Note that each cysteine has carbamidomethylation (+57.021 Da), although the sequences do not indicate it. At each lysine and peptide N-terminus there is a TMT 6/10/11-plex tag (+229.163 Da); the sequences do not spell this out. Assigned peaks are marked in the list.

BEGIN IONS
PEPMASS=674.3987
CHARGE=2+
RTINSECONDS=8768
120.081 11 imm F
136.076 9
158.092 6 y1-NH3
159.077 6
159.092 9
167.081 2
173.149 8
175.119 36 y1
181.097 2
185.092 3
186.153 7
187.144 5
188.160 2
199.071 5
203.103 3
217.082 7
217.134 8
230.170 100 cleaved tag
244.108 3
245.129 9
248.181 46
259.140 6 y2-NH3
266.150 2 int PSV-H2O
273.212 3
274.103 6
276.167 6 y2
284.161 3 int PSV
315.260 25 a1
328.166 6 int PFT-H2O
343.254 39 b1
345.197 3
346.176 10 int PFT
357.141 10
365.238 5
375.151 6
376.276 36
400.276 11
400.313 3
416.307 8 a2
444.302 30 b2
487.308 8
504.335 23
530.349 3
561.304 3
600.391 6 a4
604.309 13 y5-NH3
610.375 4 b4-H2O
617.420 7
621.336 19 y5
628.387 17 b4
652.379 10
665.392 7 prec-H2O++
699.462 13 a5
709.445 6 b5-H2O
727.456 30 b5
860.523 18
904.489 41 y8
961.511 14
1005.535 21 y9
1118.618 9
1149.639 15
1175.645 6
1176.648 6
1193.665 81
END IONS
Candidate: LTPSVPFTTR [fairly high, 90%]
Modifications: only the fixed ones | Chemical formula: C59[13C]4H103N14[15N]O17 | Theoretical neutral mass: 1346.7761 Da | Precursor mass error: +5.0 ppm | Matched intensity: 53% | Residues the ladder does not order: P3-S4, P6-T8

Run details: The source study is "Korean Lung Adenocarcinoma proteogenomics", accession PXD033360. Sample origin: Homo sapiens. The sample: material: lung tissue; clinical group: never-smoker lung adenocarcinoma without EGFR or ALK alteration; extract: tryptic peptides, high-pH reversed-phase fraction, global proteome; fraction: 17. Protease: trypsin. Instrument: Q Exactive (fragmentation by HCD).